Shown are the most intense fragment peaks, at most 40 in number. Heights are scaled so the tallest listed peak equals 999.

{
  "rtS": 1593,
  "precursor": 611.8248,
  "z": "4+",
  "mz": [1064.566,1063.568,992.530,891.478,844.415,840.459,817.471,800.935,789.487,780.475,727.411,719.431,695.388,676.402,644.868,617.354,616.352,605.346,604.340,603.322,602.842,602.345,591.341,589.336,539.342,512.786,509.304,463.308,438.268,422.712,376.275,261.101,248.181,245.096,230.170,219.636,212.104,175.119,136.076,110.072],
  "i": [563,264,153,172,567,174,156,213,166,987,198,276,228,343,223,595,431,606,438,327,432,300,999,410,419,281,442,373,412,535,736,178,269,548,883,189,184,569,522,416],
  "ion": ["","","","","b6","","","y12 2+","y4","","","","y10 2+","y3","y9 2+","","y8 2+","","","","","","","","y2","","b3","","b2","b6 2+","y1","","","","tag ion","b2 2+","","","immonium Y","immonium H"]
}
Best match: [TMT6plex]-AHAYGDPNTGLNSQLHYK[TMT6plex], secure
Formula: C103[13C]8H168N28[15N]2O32
Calculated monoisotopic mass: 2443.2650 Da
Precursor mass error: +2.1 ppm
Explained intensity: 42%
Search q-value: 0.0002
Neutral mass: 2443.270 Da

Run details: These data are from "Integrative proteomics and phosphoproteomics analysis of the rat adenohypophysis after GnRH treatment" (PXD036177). Sample from Rattus norvegicus. Digest: trypsin. Fragment spectra were generated by HCD and measured on Q Exactive HF.